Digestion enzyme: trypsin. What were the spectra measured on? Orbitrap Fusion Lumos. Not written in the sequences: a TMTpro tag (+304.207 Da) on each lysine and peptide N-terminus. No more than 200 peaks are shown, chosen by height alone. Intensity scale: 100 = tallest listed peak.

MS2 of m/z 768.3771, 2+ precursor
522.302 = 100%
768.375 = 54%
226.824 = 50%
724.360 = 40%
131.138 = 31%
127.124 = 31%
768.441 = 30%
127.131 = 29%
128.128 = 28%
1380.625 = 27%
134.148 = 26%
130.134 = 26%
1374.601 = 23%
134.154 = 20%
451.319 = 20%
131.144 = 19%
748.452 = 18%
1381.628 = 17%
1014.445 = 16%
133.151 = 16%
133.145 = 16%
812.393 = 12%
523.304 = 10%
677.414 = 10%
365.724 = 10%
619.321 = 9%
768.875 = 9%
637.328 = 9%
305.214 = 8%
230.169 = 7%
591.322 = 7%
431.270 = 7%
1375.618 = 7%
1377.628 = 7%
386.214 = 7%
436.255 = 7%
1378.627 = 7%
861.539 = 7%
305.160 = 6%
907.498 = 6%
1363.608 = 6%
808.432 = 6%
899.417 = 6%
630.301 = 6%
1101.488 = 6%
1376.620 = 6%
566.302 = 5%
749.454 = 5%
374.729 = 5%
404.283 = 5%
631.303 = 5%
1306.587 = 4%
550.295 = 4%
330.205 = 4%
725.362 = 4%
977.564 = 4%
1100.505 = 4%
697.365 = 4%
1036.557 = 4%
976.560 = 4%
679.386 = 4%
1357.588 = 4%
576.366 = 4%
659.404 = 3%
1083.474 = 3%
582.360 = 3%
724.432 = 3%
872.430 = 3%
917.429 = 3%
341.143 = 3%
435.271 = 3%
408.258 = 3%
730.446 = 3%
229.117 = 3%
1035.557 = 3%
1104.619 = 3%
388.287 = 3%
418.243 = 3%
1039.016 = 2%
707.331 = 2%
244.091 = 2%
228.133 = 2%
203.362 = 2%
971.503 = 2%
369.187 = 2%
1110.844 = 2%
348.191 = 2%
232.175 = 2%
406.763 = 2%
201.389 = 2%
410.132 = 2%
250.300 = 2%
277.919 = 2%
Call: MNFDSN(+0.98)SLFR
ID confidence: 0.99
Mods: deamidation on N6; Formula: C61[13C]7H103N15[15N]2O21S; Backbone bonds with an ion: 7 of 9; Organism: Bdellovibrio bacteriovorus; Residues whose order the peaks leave open: L8-R10
Matched peaks:
| m/z | ion |
|---|---|
| 435.27 | y(3) |
| 522.30 | y(4) |
| 637.33 | y(5) |
| 724.36 | y(6) |
| 1100.51 | y(9) |
| 436.26 | b(1) |
| 550.30 | b(2) |
| 697.37 | b(3) |
| 812.39 | b(4) |
| 899.42 | b(5) |
| 1014.45 | b(6) |
| 1101.49 | b(7) |
| 305.16 | y(2)-NH3 |
| 418.24 | y(3)-NH3 |
| 619.32 | y(5)-H2O |
| 707.33 | y(6)-NH3 |
| 1083.47 | b(7)-H2O |
| 408.26 | a(1) |
| 768.38 | parent^2+ |
| 348.19 | SLF internal |
| 305.21 | whole tag |
| 127.12 | reporter ion |
| 127.13 | reporter ion |
| 128.13 | reporter ion |
| 130.13 | reporter ion |
| 131.14 | reporter ion |
| 131.14 | reporter ion |
| 133.15 | reporter ion |
| 133.15 | reporter ion |
| 134.15 | reporter ion |
| 134.15 | reporter ion |
| 523.30 | y(4) M+1 |
| 725.36 | y(6) M+1 |
| 768.88 | parent^2+ M+1 |